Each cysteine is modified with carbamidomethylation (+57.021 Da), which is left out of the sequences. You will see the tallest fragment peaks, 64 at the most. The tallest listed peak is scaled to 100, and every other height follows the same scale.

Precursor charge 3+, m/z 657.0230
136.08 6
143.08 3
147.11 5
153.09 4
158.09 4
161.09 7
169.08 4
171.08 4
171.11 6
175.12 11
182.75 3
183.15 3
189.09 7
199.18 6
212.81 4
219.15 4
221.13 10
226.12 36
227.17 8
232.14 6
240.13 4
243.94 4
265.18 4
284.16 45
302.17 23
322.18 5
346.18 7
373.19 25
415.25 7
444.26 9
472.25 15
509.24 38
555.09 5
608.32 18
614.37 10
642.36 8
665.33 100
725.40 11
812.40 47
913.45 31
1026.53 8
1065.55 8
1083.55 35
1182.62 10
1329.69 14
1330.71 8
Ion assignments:
665.33,y6
812.40,y7
284.16,b3-H2O
509.24,y4
226.12,int. PQ
1083.55,y10
913.45,y8
373.19,int. PQF
302.17,b3
608.32,y5
472.25,int. PQFV
1329.69,y12
175.12,y1
1182.62,y11
1065.55,y10-H2O
227.17,int. IL
642.36,int. PQFVGL
1026.53,y9
189.09,b2
161.09,a2
415.25,b4
346.18,y3
232.14,y2
171.11,int. GL
136.08,imm. Y
199.18,int. IL-CO
158.09,y1-NH3
171.08,b2-H2O
Ranked matches:
1) STILPQFVGLTFGVYNGR, 99%
Modified residues: none
Calculated monoisotopic mass: 1968.0469 Da
Observed mass: 1968.047 Da
Stretches of unproven order: S1-T2, P5-Q6

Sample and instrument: Experimental condition: organism: bacterioplankton community (unclassified bacteria); material: seawater, 0.2-3 µm filter fraction (free-living bacteria); setting: coastal North Sea, 1 m depth, spring phytoplankton bloom; time: sampling day 7; time of day: 9 pm (late); fraction: gel slice 19. The digest was prepared with trypsin. Acquisition details: instrument Q Exactive, fragmentation HCD.